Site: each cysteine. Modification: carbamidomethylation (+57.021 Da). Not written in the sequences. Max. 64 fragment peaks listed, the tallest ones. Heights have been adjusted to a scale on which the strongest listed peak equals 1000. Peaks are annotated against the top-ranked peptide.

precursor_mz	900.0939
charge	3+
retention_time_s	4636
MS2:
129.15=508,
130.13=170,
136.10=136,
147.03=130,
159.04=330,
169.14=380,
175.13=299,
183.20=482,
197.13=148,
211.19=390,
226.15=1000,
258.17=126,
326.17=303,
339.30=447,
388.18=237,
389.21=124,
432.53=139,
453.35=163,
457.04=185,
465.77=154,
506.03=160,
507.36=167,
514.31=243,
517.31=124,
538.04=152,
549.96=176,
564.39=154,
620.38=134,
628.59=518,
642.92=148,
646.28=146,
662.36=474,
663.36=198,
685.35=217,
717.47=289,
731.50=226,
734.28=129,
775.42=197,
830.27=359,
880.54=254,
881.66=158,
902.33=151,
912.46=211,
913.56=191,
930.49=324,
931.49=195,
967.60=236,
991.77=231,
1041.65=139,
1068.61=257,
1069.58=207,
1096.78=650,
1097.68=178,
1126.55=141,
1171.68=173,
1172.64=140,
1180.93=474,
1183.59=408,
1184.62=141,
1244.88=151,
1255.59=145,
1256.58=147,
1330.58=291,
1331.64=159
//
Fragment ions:
388.18: y4
517.31: y5 +E
646.28: y6 +E
717.47: y7 +A
880.54: y8 +Y
967.60: y9 +S
1068.61: y10 +T
1183.59: y11 +D
1330.58: y12 +F
1256.58: y22^2
258.17: b2 +WA
930.49: b7
465.77: b7^2
514.31: b8^2 +P
1126.55: b9 +V
1255.59: b10 +E
628.59: b10^2
991.77: b16^2
129.15: y1-18
912.46: b7-18
136.10: imm. Y
881.66: y8 iso1
931.49: b7 iso1
1069.58: y10 iso1
1184.62: y11 iso1
1331.64: y12 iso1
Top candidate: WAEKHDYPVEIFDTSYAEEAGIK (99%)
PTMs: none | Error: +0.0 ppm | Intensity explained: 38% | Bonds covered: 15 of 22 | Protein: Peptide chain release factor 2 (prfB, A0QU58) | Species: Mycolicibacterium smegmatis

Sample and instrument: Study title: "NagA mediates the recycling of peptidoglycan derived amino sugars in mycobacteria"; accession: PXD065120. Species sampled: Mycolicibacterium smegmatis. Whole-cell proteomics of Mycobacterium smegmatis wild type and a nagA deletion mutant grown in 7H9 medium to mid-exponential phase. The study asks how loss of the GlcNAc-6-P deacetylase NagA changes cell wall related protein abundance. The digesting enzyme was trypsin. The measurements were made on Orbitrap Fusion. MS2 resolution: low (0.5 m/z tolerance).